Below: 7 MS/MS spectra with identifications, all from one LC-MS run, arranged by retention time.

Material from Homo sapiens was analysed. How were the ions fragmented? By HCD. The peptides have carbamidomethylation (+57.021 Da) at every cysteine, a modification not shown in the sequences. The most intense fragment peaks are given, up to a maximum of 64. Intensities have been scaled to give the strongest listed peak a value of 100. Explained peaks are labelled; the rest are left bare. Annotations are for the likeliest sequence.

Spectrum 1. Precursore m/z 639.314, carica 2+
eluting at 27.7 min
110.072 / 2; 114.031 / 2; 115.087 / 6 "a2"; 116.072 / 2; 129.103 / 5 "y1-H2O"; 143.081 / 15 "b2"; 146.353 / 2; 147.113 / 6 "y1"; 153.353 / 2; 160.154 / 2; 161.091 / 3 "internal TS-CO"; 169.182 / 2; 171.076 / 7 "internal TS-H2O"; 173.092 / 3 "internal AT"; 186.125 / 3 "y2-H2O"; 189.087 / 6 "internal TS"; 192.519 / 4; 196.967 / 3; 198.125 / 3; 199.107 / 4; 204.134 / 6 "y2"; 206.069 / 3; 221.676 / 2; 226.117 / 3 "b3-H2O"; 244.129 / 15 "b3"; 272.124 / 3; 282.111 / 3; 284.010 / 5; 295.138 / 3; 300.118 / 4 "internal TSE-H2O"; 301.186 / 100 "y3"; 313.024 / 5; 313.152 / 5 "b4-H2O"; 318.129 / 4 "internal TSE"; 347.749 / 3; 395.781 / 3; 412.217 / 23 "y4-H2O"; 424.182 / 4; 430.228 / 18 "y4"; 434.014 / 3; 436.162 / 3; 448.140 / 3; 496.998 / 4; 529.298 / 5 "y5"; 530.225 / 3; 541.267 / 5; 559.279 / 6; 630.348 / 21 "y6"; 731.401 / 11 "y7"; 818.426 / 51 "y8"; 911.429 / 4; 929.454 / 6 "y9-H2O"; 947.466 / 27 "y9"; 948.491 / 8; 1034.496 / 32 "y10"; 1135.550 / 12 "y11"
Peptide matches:
- AATSESTTVEPGK (high)

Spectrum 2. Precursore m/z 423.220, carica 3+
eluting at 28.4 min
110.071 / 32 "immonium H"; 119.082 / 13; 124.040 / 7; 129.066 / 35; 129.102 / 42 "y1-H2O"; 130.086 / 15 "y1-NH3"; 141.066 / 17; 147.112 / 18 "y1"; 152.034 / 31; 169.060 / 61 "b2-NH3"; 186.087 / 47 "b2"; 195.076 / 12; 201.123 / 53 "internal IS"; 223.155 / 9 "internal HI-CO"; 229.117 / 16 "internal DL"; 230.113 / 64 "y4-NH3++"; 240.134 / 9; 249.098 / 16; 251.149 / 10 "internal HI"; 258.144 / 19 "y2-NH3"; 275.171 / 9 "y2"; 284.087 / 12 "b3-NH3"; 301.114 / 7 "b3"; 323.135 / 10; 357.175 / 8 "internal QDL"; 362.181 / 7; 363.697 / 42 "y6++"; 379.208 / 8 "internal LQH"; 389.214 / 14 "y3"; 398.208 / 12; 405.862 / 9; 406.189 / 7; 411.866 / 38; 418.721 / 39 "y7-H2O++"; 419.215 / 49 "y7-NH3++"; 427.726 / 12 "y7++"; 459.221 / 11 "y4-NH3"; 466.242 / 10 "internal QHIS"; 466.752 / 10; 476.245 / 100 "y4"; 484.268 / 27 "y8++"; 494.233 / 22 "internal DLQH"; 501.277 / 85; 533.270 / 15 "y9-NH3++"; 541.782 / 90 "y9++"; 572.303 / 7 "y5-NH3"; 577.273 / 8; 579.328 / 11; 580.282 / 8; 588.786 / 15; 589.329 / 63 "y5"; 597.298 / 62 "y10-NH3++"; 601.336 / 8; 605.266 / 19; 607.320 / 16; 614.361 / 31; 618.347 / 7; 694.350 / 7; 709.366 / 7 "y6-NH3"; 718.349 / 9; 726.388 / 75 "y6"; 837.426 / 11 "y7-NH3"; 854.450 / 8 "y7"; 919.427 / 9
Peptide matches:
- GQDLQHISNQK (fairly high)

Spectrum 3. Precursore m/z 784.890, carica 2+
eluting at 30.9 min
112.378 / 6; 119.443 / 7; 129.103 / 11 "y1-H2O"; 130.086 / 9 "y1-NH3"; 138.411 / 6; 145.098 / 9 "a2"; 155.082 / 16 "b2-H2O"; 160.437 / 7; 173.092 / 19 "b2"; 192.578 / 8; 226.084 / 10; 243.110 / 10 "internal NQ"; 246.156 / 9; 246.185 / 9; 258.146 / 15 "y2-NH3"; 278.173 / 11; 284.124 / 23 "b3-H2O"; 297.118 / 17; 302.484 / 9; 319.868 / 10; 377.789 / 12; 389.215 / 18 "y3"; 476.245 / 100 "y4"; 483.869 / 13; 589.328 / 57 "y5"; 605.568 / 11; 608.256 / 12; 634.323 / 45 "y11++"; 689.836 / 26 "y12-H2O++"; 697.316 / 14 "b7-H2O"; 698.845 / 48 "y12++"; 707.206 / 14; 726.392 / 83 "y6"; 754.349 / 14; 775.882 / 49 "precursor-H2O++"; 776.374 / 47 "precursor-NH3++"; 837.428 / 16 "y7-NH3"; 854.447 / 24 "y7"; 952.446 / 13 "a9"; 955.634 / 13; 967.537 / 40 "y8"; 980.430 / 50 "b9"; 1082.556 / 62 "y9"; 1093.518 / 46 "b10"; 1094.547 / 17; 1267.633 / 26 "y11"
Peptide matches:
- ATEGQDLQHISNQK (fairly high)

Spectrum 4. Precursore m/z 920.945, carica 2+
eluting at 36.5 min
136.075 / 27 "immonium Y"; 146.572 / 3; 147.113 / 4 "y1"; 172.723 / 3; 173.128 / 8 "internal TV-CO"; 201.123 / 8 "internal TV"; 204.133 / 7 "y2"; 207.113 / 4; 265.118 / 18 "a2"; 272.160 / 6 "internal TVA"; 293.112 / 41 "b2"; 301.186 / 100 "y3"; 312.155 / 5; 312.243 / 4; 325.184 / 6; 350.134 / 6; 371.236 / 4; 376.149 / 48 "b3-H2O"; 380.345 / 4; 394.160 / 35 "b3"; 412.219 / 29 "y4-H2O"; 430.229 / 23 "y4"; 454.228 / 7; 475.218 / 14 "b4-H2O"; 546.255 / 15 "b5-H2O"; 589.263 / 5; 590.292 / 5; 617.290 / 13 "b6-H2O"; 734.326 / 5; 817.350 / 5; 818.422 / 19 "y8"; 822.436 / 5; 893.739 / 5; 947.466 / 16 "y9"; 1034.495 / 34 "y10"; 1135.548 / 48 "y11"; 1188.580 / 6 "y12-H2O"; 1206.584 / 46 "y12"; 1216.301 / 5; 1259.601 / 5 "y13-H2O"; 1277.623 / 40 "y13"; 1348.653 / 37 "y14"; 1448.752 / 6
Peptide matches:
- YETVAAATSESTTVEPGK (high)

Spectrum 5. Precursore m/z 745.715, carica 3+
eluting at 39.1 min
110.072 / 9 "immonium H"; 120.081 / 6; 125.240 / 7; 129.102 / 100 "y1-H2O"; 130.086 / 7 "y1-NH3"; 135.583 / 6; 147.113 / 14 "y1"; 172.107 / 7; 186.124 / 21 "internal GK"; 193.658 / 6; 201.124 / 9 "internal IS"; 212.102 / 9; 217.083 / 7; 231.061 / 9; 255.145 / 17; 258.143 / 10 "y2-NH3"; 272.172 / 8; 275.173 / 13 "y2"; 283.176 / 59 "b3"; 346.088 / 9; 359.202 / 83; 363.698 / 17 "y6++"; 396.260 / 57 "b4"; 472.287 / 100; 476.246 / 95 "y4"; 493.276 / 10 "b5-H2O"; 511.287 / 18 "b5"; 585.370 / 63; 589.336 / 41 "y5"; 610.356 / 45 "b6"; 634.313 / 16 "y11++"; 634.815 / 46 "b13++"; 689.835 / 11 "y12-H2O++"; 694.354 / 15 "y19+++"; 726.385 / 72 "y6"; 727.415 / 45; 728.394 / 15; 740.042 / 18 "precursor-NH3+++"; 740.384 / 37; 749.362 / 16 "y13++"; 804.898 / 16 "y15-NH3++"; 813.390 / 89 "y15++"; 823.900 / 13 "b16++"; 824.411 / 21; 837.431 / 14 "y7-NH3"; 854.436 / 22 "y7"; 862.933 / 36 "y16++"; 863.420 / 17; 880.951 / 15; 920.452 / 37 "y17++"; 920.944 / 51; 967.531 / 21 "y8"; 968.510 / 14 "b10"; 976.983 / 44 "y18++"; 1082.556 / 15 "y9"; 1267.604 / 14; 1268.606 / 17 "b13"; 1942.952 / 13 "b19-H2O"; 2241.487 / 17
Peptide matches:
- PGKLDVGATEGQDLQHISNQK (high)

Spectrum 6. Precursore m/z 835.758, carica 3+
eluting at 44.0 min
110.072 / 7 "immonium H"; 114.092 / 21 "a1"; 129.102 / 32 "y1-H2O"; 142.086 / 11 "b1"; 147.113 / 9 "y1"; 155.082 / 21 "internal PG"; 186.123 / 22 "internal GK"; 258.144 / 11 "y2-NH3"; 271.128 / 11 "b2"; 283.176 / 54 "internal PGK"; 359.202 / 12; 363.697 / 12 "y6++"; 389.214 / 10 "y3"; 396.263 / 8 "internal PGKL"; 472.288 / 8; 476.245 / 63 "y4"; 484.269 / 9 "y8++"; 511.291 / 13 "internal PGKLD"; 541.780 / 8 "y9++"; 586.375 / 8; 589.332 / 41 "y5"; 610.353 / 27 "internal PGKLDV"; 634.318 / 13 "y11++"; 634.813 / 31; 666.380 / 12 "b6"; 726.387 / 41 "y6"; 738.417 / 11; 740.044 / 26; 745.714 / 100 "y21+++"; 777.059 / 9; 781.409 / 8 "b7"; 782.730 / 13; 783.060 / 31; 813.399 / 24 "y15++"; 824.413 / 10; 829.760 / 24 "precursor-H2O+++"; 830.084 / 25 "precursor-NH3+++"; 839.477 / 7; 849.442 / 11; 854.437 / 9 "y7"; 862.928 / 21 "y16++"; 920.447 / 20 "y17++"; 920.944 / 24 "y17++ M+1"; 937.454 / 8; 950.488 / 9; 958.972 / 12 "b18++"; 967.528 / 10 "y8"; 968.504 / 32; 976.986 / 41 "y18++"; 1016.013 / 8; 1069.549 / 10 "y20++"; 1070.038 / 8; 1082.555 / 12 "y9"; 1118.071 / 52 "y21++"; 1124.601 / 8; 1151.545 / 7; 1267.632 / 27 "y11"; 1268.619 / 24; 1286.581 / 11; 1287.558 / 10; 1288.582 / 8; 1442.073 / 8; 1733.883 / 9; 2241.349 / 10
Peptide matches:
- [+42.0106]-VEPGKLDVGATEGQDLQHISNQK (high)

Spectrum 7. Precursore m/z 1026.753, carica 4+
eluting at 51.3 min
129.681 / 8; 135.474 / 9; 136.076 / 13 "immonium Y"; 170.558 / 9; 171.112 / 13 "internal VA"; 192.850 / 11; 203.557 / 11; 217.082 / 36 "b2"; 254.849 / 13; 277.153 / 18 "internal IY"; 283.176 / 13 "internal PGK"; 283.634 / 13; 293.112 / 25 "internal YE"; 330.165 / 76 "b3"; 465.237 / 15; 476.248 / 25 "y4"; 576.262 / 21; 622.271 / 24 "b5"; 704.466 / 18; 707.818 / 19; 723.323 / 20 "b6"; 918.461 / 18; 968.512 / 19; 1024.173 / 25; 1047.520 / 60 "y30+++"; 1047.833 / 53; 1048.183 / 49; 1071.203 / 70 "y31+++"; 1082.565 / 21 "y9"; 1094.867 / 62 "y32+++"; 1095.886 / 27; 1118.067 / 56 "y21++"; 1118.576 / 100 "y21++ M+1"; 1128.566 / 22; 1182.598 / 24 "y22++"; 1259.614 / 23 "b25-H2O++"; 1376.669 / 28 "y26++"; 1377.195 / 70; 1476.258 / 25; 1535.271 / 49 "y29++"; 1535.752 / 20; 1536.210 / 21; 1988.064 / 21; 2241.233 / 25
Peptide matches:
- TDIYETVAAATSESTTVEPGKLDVGATEGQDLQHISNQK (fairly high)